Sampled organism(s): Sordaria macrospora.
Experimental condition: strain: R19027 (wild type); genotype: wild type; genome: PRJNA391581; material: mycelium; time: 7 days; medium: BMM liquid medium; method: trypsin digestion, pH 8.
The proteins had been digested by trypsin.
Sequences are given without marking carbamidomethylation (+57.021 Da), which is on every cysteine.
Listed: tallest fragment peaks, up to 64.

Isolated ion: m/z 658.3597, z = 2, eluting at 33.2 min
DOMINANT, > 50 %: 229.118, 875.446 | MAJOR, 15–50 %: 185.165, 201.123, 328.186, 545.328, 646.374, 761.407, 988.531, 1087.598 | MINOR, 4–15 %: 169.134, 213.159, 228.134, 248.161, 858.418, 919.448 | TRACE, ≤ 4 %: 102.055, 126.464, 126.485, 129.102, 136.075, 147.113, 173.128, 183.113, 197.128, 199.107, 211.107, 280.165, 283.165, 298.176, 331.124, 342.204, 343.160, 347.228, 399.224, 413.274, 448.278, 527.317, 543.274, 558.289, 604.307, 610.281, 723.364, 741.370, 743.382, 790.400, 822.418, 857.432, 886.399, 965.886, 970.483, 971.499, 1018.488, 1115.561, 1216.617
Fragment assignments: 229.118 = b2, 875.446 = y8, 988.531 = y9, 201.123 = a2, 328.186 = b3, 545.328 = y5, 1087.598 = y10, 646.374 = y6, 185.165 = VI-CO internal, 761.407 = y7, 248.161 = y2, 213.159 = VI internal, 858.418 = y8-NH3, 228.134 = IN internal, 347.228 = y3, 857.432 = y8-H2O, 399.224 = TPTV internal, 147.113 = y1, 527.317 = y5-H2O, 129.102 = y1-H2O, 102.055 = immonium E, 971.499 = y9-NH3, 331.124 = NDT internal, 280.165 = PTV-H2O internal, 448.278 = y4, 343.160 = IND internal, 342.204 = EVI internal, 298.176 = PTV internal, 199.107 = TP internal, 211.107 = b2-H2O
Suggested sequence: VEVINDTPTVTK [99%]
Mods: none
Formula: C57H98N14O21
Precursor error: +1.3 ppm
Intensity explained: 90%
Bond coverage: 10 of 11
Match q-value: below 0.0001
From protein: DUF4185 domain-containing protein (SMACR_03342, A0A8S8ZEL7)
Organism: Sordaria macrospora
Precursor neutral mass: 1314.705 Da